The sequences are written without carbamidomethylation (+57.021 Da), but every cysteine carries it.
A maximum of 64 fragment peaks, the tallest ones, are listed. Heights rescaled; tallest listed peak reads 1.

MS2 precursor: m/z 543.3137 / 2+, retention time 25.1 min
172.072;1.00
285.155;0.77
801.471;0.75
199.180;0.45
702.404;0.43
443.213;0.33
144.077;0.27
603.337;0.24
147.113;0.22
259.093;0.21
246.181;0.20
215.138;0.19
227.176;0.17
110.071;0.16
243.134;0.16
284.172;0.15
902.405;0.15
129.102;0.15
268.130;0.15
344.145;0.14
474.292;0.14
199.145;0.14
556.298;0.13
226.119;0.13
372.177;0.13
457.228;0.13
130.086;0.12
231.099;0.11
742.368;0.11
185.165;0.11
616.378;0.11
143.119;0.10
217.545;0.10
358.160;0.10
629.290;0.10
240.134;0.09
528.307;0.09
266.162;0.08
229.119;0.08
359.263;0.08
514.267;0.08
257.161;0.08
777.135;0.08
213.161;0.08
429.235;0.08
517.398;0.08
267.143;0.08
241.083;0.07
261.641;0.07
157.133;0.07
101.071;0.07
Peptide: NGIVVEDIVK
Conf.: 99%
PTMs: none | Cleavages seen: 8 of 9 | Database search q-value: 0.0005 | Protein match: Plectin/eS10 N-terminal domain-containing protein (H312_01293, A0A059F2F8) | Precursor neutral mass: 1084.613 Da
What each peak is: b2 (172.072); b3 (285.155); y7 (801.471); y6 (702.404); VVED internal (443.213); a2 (144.077); y5 (603.337); y1 (147.113); y2 (246.181); y1-H2O (129.102); b3-NH3 (268.130); VED internal (344.145); y4 (474.292); VV internal (199.145); VEDI internal (457.228); y1-NH3 (130.086); IV-CO internal (185.165); EDI internal (358.160); VE internal (229.119); y3 (359.263); a3 (257.161); IV internal (213.161); b3-H2O (267.143)

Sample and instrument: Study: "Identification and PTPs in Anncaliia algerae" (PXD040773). The sample is from Anncaliia algerae. Recorded for this sample: material: purified polar tubes from germinated spores; extract: sequential extract: 2.5% SDS, then 2.5% SDS with 100 mM DTT. Enzyme: trypsin. Spectra were recorded on Q Exactive HF using HCD fragmentation.